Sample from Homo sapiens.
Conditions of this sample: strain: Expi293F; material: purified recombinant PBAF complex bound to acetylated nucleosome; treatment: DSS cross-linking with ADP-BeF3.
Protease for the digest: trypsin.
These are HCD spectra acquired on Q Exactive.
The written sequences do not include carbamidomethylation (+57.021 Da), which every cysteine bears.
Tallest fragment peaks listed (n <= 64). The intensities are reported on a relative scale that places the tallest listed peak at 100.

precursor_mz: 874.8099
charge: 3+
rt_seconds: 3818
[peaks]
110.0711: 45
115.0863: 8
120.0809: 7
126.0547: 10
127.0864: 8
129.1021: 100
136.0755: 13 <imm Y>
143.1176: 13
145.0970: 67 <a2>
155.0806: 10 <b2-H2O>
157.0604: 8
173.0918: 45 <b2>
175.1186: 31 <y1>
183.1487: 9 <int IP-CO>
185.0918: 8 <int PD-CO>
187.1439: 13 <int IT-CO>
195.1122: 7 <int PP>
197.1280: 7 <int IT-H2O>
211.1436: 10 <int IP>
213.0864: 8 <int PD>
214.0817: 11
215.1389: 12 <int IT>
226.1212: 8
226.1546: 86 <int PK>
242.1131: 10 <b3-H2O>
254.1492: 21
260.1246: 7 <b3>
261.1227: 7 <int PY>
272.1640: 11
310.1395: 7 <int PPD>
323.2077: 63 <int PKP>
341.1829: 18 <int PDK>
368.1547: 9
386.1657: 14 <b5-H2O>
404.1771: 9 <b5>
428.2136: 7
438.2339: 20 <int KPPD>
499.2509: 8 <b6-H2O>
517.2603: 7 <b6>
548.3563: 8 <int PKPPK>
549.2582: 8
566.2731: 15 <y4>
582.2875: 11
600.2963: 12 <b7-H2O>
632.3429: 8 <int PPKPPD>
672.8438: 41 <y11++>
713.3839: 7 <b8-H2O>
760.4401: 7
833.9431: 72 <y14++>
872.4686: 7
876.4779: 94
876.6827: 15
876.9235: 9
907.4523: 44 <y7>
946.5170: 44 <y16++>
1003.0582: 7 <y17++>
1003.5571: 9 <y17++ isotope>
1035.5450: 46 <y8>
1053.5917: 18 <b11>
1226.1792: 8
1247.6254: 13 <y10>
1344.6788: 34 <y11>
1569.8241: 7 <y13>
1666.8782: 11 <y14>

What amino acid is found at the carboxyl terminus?
R, arginine.

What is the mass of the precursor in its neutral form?
First m/z − 1.00728, then × 3: 2621.408 Da.

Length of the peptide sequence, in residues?
24 residues.

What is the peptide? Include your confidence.
TASSGITIPKPPKPPDKPLMPYMR
Certainty: secure
Other possibilities: nothing close

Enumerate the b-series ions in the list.
b2, b3, b5, b6 and b11.

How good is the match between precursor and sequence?
From the calculated m/z, 874.8097, an error of +0.2 ppm follows.